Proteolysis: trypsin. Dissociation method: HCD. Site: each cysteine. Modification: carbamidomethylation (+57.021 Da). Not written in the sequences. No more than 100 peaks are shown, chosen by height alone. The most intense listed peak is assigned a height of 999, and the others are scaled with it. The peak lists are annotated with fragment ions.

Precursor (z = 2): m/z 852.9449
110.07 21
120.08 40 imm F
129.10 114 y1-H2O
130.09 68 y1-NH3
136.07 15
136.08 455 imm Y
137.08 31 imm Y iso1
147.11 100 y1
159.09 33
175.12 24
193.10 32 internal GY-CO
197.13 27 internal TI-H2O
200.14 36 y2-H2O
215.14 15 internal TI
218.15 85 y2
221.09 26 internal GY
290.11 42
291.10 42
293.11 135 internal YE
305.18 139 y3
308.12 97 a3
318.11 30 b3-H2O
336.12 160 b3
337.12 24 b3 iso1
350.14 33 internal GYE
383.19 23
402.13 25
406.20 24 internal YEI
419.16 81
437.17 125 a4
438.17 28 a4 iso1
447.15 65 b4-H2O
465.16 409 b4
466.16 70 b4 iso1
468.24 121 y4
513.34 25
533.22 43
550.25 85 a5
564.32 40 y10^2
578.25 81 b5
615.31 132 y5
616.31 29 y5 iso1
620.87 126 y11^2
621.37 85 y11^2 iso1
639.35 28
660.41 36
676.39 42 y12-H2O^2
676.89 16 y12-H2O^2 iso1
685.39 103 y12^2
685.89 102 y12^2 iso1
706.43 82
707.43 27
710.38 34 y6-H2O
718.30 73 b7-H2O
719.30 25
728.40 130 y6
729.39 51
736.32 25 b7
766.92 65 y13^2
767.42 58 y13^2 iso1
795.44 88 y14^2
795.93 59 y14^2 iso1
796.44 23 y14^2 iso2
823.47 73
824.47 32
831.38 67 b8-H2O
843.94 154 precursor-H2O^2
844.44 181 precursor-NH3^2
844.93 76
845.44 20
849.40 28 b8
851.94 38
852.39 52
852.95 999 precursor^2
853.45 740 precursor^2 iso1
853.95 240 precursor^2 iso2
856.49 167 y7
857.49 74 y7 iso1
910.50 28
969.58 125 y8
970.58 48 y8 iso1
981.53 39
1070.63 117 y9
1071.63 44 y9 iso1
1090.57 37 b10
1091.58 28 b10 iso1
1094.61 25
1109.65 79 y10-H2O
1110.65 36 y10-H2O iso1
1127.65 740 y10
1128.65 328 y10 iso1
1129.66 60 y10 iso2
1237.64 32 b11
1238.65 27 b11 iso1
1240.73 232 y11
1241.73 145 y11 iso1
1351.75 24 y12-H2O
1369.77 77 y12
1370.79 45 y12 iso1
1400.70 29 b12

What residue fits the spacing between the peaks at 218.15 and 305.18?
The difference is 87.03, which corresponds to serine (S), residue mass 87.03.

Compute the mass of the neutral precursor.
1703.875 Da, obtained as 2 × (m/z − 1.00728).

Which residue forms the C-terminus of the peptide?
K, lysine.

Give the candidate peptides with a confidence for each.
N(deam)GYEIGTIKLFYSAK (0.99)

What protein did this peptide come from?
Oxidoreductase NAD-binding domain-containing protein 1 (OXNAD1, Q96HP4), residues 203 to 217.

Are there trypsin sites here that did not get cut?
1 left uncut: after K9.

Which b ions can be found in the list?
b3, b4, b5, b7, b8, b10, b11 and b12.